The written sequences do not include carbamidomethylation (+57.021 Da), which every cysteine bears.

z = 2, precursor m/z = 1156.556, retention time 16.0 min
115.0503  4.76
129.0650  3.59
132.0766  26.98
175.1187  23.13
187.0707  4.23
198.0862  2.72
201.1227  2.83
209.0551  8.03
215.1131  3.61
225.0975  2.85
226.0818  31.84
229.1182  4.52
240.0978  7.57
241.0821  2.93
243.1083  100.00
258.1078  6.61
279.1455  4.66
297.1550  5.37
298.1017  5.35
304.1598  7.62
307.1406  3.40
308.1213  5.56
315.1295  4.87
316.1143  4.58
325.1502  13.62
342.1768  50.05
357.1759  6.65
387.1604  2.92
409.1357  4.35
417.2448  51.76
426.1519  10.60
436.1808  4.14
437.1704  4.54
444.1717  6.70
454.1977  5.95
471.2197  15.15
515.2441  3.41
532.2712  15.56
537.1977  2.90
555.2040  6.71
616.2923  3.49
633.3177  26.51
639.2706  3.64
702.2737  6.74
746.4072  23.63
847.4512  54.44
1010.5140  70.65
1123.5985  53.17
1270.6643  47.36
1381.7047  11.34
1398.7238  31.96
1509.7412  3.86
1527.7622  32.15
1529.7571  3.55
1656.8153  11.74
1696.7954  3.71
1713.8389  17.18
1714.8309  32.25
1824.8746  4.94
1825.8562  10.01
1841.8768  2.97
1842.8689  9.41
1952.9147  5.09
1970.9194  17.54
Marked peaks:
y1	175.1187
y2	304.1598
y3	417.2448
y4	532.2712
y5	633.3177
y6	746.4072
y7	847.4512
y8	1010.5140
y9	1123.5985
y10	1270.6643
y11	1398.7238
y12	1527.7622
y13	1656.8153
y14	1713.8389
y15	1841.8768
y16	1970.9194
b2	243.1083
b3	342.1768
b4	471.2197
y4-NH3	515.2441
y5-NH3	616.2923
y11-NH3	1381.7047
y14-NH3	1696.7954
y15-NH3	1824.8746
y16-H2O	1952.9147
b2-H2O	225.0975
b2-NH3	226.0818
b3-NH3	325.1502
b6-NH3	639.2706
a2	215.1131
int GE	187.0707
int VE-CO	201.1227
int VE	229.1182
int EQ-H2O	240.0978
int EQ	258.1078
int GEE-H2O	298.1017
int EQG	315.1295
int GEE	316.1143
int QVE	357.1759
int EQGE	444.1717
y14 iso1	1714.8309
Top candidate: NQVEQGEEQFLYTLTDLER (confident)
Mods: none | Formula: C100H154N26O37 | Calculated mass: 2311.0968 Da | Explained intensity: 85% | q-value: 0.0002 | Neutral mass: 2311.097 Da | Stretches of unproven order: N1-Q2

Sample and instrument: Sample details: material: cells. Digested with trypsin. Instrument used: Orbitrap Fusion Lumos.